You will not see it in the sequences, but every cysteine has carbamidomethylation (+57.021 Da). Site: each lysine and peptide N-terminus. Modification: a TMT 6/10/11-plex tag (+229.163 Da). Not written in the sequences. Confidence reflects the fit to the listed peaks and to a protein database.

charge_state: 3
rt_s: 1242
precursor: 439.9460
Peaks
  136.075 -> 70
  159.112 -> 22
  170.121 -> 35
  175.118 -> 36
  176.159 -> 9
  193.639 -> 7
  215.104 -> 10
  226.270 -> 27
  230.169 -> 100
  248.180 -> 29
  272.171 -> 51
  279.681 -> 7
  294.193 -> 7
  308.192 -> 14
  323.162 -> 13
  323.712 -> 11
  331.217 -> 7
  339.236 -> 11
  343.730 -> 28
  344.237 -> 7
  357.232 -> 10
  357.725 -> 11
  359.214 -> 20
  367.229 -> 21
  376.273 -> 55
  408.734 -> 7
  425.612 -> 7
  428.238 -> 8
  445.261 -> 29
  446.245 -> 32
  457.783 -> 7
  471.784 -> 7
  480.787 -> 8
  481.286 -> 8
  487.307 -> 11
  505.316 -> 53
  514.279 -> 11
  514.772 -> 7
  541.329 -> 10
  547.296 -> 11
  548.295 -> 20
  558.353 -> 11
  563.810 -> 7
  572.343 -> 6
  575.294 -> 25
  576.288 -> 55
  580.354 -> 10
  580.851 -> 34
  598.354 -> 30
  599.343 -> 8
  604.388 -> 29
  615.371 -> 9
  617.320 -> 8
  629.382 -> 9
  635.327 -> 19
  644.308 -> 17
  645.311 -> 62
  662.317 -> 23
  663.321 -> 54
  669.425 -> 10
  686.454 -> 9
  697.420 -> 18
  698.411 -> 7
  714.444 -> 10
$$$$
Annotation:
tag ion	230.169
y1	376.273
y2	505.316
b4-NH3	598.354
y3	604.388
b5-NH3	697.420
b4 2+	308.192
b5 2+	357.725
y2-H2O	487.307
b3	558.353
b3-NH3	541.329
b5	714.444
b4	615.371
y7-H2O 2+	457.783
b7 2+	471.784
b3 2+	279.681
b1 2+	193.639
Peptide call: RTAGVVEK [99%]
Error: -1.5 ppm
Bonds covered: 6 of 7
Protein match: Surfeit locus protein 6 (SURF6, O75683)
Position in protein: 310-317
Neutral mass: 1316.816 Da
Residues the ladder does not order: T2-A3

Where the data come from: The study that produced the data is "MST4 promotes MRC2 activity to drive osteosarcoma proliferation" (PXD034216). Source organism: Homo sapiens. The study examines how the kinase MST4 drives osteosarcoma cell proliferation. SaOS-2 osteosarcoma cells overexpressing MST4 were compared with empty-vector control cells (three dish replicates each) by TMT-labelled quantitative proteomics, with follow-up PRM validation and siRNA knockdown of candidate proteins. Conditions of this sample: strain: SaOS-2; material: osteosarcoma cells; tmt mix: MST4 overexpression and empty vector control, three replicates each. Proteins were cut into peptides with trypsin. Mass spectrometer: Orbitrap Fusion. Fragmentation method: HCD.